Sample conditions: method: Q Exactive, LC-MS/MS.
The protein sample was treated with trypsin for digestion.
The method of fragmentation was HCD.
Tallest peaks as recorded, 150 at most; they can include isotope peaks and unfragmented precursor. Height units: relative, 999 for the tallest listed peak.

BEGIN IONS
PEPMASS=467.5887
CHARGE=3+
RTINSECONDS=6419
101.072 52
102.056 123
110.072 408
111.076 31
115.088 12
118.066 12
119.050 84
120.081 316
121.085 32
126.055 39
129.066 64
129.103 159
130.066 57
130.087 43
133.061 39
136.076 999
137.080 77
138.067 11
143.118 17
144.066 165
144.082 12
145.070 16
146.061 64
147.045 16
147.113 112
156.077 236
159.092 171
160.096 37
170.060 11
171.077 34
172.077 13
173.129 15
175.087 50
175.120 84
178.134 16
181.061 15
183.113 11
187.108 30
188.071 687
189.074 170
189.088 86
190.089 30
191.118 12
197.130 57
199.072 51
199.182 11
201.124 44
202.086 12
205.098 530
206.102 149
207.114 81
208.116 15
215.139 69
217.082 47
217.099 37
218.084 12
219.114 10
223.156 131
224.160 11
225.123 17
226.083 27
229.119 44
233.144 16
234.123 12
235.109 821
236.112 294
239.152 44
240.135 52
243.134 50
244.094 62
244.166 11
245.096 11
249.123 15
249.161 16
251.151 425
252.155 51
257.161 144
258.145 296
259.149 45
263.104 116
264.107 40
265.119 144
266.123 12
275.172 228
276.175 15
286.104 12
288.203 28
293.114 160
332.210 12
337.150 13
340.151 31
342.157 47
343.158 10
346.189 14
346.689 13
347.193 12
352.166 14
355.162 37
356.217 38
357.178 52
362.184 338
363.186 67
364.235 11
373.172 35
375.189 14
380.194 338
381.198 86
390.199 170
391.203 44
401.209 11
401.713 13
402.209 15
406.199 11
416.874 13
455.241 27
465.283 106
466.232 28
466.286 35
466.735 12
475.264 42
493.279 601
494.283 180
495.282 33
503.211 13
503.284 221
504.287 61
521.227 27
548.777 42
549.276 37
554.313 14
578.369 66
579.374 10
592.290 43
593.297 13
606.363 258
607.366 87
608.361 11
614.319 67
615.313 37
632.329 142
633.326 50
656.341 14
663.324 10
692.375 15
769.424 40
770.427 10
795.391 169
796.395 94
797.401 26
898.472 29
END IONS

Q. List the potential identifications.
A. HLEIIYEIN(+0.98)QK (99%)

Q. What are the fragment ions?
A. 147.113 y1, 275.172 y2, 390.199 y3, 503.284 y4, 632.329 y5, 795.391 y6, 251.151 b2, 380.194 b3, 493.279 b4, 606.363 b5, 769.424 b6, 898.472 b7, 129.103 y1-18, 130.087 y1-17, 257.161 y2-18, 258.145 y2-17, 373.172 y3-17, 614.319 y5-18, 362.184 b3-18, 475.264 b4-18, 223.156 a2, 465.283 a4, 578.369 a5, 201.124 internal IN(+0.98)-28, 215.139 internal LE-28, 225.123 internal LE-18, 229.119 internal IN(+0.98), 243.134 internal LE, 244.094 internal N(+0.98)Q, 265.119 internal YE-28, 293.114 internal YE, 356.217 internal LEI, 357.178 internal IN(+0.98)Q, 406.199 internal IYE, 521.227 internal YEIN(+0.98), 101.072 imm Q, 102.056 imm E, 110.072 imm H, 136.076 imm Y, 111.076 imm H M+1, 137.080 imm Y M+1, 224.160 a2 M+1, 245.096 internal N(+0.98)Q M+1, 252.155 b2 M+1, 259.149 y2-17 M+1, 266.123 internal YE-28 M+1, 276.175 y2 M+1, 363.186 b3-18 M+1, 381.198 b3 M+1, 391.203 y3 M+1, 466.286 a4 M+1, 494.283 b4 M+1, 495.282 b4 M+2, 504.287 y4 M+1, 579.374 a5 M+1, 607.366 b5 M+1, 770.427 b6 M+1, 796.395 y6 M+1, 797.401 y6 M+2

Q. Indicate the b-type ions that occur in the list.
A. b2, b3, b4, b5, b6 and b7.

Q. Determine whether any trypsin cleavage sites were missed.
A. None were missed.